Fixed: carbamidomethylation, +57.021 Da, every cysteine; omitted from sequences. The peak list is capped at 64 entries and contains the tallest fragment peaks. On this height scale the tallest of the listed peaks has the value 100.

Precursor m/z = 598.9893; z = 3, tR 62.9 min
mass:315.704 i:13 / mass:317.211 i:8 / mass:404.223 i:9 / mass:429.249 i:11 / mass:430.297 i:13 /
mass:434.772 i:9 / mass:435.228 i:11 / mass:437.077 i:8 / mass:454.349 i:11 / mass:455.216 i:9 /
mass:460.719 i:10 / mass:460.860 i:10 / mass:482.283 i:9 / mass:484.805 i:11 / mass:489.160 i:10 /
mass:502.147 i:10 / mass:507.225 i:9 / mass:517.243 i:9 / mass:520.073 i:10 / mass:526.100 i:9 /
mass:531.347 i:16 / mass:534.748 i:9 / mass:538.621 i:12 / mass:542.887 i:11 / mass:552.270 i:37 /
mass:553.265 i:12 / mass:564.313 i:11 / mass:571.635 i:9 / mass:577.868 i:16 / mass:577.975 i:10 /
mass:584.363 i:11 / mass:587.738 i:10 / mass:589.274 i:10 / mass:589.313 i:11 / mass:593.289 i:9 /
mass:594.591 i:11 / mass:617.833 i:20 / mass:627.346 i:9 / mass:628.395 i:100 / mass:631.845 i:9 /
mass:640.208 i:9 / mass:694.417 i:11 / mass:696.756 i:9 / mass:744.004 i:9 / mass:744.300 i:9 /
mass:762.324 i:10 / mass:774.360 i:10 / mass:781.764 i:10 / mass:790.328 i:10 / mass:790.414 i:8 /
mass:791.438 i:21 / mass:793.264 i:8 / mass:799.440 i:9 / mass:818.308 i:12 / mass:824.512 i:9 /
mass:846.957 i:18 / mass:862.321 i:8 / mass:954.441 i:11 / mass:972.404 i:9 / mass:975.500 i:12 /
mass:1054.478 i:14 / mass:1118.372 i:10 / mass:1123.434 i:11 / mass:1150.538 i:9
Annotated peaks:
430.30  y4
531.35  y5
628.40  y6
824.51  y8-H2O
1054.48  b9
1150.54  b10-NH3
Peptide call: SQDVLHSWTIPTLGLK
Chance of being right: 60%
Lower-ranked matches: none close

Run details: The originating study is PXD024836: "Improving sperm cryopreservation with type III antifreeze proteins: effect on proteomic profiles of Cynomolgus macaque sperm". For digestion, trypsin was used. Mass spectrometer used: timsTOF Pro.